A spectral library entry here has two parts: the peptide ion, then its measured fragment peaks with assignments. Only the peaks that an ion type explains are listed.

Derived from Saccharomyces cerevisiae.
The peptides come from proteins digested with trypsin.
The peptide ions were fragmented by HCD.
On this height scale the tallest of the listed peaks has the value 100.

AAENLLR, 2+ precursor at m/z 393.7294
102.0554,24 [immonium E] 112.0877,6 [immonium R-NH3] 115.0871,91 [a2] 143.0821,47 [b2] 158.0933,12 [y1-NH3]
175.1197,100 [y1] 271.1779,8 [y2-NH3] 288.2051,16 [y2] 401.2890,16 [y3] 498.3059,20 [y4-NH3]
515.3308,60 [y4] 626.3627,15 [y5-H2O] 644.3756,82 [y5] 715.4177,22 [y6]
ID confidence: 0.99

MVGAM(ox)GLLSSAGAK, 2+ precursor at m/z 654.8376
104.0534,26 [immonium M] 129.1024,65 [y1-H2O] 130.0863,73 [y1-NH3] 147.1134,82 [y1] 200.1401,11 [y2-H2O]
201.1250,19 [y2-NH3] 203.1223,100 [a2] 218.1504,37 [y2] 231.1186,18 [b2] 275.1721,18 [y3]
276.1014,12 [int GAM(ox)] 288.1388,22 [b3] 433.2430,19 [y5] 520.2750,29 [y6] 633.3603,41 [y7]
803.4675,53 [y9] 950.5118,15 [y10] 1014.5596,35 [y12-CH4SO] 1078.5649,34 [y12]
ID confidence: 0.99